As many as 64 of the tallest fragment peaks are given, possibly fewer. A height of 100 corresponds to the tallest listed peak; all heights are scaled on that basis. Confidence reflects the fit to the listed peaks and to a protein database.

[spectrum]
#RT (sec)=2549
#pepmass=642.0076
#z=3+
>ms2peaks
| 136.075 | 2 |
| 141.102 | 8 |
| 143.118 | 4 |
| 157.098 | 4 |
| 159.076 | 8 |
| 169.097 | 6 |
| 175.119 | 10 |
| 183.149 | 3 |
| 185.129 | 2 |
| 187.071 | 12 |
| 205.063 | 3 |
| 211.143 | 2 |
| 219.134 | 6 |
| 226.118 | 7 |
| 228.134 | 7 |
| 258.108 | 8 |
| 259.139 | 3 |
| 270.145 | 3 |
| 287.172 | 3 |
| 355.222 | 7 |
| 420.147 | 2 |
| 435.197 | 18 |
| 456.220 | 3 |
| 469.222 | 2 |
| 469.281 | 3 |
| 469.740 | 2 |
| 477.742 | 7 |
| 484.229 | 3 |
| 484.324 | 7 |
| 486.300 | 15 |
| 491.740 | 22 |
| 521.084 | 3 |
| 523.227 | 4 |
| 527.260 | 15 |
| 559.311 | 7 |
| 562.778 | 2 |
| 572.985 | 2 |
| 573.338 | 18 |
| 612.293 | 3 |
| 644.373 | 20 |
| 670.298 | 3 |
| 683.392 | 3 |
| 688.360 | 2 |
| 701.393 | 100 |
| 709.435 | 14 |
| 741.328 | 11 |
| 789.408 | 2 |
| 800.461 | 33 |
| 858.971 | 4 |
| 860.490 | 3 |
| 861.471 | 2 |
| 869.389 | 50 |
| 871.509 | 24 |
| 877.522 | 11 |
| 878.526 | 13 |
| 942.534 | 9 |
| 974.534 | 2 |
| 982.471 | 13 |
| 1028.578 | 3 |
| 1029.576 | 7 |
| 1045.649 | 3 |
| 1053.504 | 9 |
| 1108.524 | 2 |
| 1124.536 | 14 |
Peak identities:
  175.119 y1 +R
  486.300 y4 +PIT
  573.338 y5 +S
  287.172 y5 2+
  644.373 y6 +A
  701.393 y7 +G
  800.461 y8 +V
  871.509 y9 +A
  942.534 y10 +A
  187.071 b2 +DA
  258.108 b3 +A
  523.227 b6 +AGH
  670.298 b7 +F
  741.328 b8 +A
  869.389 b9 +Q
  435.197 b9 2+
  982.471 b10 +I
  491.740 b10 2+
  1053.504 b11 +A
  527.260 b11 2+
  1124.536 b12 +A
  562.778 b12 2+
  259.139 y2-NH3
  469.281 y4-NH3
  683.392 y7-H2O
  159.076 a2
  157.098 internal VG
  183.149 internal PI-CO
  185.129 internal IA
  211.143 internal PI
  228.134 internal AVG
  484.229 internal HFAQ
Peptide: DAAAGHFAQIAAVGASPITR
Posterior probability: 0.99
Elemental formula: C84H134N26O26 | Error: +2.4 ppm | Explained intensity: 75% | Bond coverage: 14 of 19 | Source protein: Soluble lytic murein transglycosylase SdpA (sdpA, A0A0H3C7P1) | Protein's organism: Caulobacter vibrioides | Termini: one end was not made by the enzyme | Residues the ladder does not order: D1-A2, A4-H6, P17-T19

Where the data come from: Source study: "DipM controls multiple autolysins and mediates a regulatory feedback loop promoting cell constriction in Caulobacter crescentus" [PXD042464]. The sample was prepared from Caulobacter vibrioides. The proteins had been digested by trypsin. Fragmentation by HCD; spectra measured on Q Exactive Plus.